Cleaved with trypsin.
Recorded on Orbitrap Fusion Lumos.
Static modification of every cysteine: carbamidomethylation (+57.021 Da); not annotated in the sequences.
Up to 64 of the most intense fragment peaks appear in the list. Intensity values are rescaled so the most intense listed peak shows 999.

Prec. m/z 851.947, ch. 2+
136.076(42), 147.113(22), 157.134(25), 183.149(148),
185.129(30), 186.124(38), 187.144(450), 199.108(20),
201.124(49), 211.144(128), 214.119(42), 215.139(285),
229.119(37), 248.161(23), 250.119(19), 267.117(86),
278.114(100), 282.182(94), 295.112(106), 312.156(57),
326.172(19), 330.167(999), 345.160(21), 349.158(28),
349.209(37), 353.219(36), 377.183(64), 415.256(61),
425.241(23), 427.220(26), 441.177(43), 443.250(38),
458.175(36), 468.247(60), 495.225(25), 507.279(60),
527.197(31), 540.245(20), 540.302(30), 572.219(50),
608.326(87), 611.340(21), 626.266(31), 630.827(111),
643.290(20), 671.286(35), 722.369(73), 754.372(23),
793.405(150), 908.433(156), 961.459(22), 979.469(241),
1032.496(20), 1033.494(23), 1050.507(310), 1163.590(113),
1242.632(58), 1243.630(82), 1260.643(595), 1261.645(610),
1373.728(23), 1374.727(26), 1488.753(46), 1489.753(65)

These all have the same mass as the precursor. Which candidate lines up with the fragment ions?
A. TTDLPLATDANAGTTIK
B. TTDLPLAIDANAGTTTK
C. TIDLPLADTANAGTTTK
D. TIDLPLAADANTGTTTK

Result: D, TIDLPLAADANTGTTTK. How many b and y ions does each candidate match? 1 for A, 4 for B, 15 for C and 19 for D.

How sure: near certain
Fragment matches:
147.11 → y1+
157.13 → internal-LA-CO
183.15 → internal-LP-CO
185.13 → internal-LA
187.14 → a2+
201.12 → internal-ID-CO
211.14 → internal-LP
215.14 → b2+
229.12 → internal-ID
248.16 → y2+
282.18 → internal-PLA
312.16 → b3-H2O+
326.17 → internal-DLP
330.17 → b3+
349.21 → y3+
353.22 → internal-PLAA
415.26 → a4+
425.24 → b4-H2O+
443.25 → b4+
468.25 → internal-PLAAD
507.28 → y5+
540.30 → b5+
608.33 → y6+
630.83 → y13++
722.37 → y7+
793.41 → y8+
908.43 → y9+
961.46 → y10-H2O+
979.47 → y10+
1032.50 → y11-H2O+
1033.49 → y11-H2O+ iso1
1050.51 → y11+
1163.59 → y12+
1242.63 → y13-H2O+
1243.63 → y13-H2O+ iso1
1260.64 → y13+
1261.65 → y13+ iso1
1373.73 → y14+
1374.73 → y14+ iso1
1488.75 → y15+
1489.75 → y15+ iso1